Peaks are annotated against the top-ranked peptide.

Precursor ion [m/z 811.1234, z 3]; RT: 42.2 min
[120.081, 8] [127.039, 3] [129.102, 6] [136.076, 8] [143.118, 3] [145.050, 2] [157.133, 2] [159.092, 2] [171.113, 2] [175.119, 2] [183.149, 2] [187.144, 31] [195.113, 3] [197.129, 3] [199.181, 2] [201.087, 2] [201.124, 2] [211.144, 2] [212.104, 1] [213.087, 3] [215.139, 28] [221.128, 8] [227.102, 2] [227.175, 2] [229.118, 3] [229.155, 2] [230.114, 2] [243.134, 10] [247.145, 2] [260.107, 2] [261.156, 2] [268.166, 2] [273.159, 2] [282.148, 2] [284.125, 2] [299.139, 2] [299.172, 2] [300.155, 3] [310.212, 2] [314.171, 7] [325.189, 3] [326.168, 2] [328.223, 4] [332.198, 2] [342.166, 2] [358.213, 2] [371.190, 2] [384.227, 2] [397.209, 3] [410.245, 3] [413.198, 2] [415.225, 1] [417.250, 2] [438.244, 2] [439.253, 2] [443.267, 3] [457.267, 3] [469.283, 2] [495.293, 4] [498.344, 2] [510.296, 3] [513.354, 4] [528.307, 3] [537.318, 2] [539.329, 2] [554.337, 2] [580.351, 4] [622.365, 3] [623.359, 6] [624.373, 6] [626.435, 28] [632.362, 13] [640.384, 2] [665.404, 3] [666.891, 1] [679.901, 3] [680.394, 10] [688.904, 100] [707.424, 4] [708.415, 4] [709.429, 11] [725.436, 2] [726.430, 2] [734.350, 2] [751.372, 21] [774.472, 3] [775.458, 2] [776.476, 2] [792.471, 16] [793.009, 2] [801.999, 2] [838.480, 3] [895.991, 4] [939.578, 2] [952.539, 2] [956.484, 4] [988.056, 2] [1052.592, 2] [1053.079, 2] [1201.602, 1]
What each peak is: 498.344 is y4, 626.435 is y5 +K, 939.578 is y8 +PTD, 640.384 is y11(2+) +PSR, 688.904 is y12(2+) +P, 838.480 is y15(2+) +AID, 895.991 is y16(2+) +D, 952.539 is y17(2+) +I, 988.056 is y18(2+) +A, 1052.592 is y19(2+) +E, 215.139 is b2 +TL, 328.223 is b3 +L, 457.267 is b4 +E, 528.307 is b5 +A, 539.329 is y9-H2O(2+), 679.901 is y12-H2O(2+), 680.394 is y12-NH3(2+), 197.129 is b2-H2O, 310.212 is b3-H2O, 439.253 is b4-H2O, 510.296 is b5-H2O, 187.144 is a2, 183.149 is int. PL-CO, 195.113 is int. PP, 199.181 is int. LL-CO, 201.087 is int. EA, 201.124 is int. ID-CO, 211.144 is int. PL, 213.087 is int. DP, 227.175 is int. LL, 229.118 is int. ID, 243.134 is int. LE, 282.148 is int. PPS, 300.155 is int. AID, 314.171 is int. LEA, 397.209 is int. AIDP, 438.244 is int. PPSR
Proposed sequence: TLLEAIDAIDPPSRPTDKPLRL
Match probability: 99%
Next best: none close
PTMs: none
Molecular formula: C108H183N29O34
Calculated monoisotopic mass: 2430.3482 Da
Precursor error: +0.1 ppm
Bond coverage: 11 of 21
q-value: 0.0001
Neutral mass: 2430.348 Da

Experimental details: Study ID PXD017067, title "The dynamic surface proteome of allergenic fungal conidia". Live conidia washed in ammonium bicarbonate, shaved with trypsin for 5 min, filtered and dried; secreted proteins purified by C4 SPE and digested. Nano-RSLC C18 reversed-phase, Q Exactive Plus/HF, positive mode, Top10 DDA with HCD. The sample: organism: Alternaria alternata; material: resting conidia. The proteins had been digested by trypsin.